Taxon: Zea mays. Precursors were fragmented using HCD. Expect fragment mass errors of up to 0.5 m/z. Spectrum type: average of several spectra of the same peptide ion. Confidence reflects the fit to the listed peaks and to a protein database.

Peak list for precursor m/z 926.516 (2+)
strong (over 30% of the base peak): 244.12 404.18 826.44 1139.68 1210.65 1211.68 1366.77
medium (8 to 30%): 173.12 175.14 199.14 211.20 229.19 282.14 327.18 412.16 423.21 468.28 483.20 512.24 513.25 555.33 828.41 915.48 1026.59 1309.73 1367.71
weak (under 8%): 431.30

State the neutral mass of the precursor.
1851.017 Da, found by subtracting 1.00728 from the m/z and multiplying the difference by 2.

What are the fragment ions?
211.20 [b2-H2O], 229.19 [b2], 244.12 [y2], 404.18 [y3], 468.28 [b5-H2O], 513.25 [y9^2+], 826.44 [y7], 828.41 [b9], 1026.59 [b11], 1139.68 [y10], 1210.65 [y11], 1211.68 [y11 13C], 1309.73 [y12], 1366.77 [y13], 1367.71 [y13 13C]

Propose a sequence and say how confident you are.
LDGSLGVADVVPIVLC(cam)PK (99%)

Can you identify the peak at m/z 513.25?
Ion y9^2+ is the peak at m/z 513.25: the last 9 residues (VVPIVLCPK), charge 2+.

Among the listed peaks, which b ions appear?
b2, b9 and b11.